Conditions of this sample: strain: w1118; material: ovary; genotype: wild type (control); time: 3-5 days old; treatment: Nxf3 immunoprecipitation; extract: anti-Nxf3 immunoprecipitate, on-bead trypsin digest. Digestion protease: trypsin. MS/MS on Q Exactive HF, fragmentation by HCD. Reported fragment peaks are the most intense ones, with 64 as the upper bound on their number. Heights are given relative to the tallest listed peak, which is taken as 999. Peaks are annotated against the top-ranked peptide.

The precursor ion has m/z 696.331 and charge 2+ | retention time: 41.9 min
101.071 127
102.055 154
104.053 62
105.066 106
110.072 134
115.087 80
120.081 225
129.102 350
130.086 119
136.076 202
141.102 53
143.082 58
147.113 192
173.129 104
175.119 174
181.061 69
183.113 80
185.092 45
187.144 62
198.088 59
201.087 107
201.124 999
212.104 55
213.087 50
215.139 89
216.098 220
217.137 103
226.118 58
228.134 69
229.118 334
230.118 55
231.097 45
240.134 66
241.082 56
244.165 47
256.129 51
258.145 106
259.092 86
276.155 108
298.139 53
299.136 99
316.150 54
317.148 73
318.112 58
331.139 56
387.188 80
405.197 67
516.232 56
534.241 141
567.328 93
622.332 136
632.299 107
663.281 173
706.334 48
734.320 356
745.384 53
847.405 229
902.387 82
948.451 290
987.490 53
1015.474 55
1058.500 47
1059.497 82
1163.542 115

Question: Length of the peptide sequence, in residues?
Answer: Residue count: 12.

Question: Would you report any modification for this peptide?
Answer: No modifications to list.

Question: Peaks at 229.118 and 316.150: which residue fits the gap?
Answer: Between the peaks lies a gap of 87.032, matching serine (S), for which the residue mass is 87.032.

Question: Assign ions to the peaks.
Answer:
147.11: y1 +K
276.16: y2 +E
405.20: y3 +E
534.24: y4 +E
663.28: y5 +E
734.32: y6 +A
847.41: y7 +L
948.45: y8 +T
1163.54: y10 +SQ
229.12: b2 +DL
316.15: b3 +S
129.10: y1-H2O
130.09: y1-NH3
258.15: y2-H2O
387.19: y3-H2O
516.23: y4-H2O
1058.50: y9-H2O
298.14: b3-H2O
201.12: a2
187.14: internal TL-CO
198.09: internal SQ-H2O
201.09: internal AE
215.14: internal TL
216.10: internal SQ
231.10: internal EE-CO
241.08: internal EE-H2O
259.09: internal EE
299.14: internal SQT-H2O
317.15: internal SQT
101.07: immonium Q
102.06: immonium E

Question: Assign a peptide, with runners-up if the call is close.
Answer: DLSQTLAEEEEK
Match probability: 0.99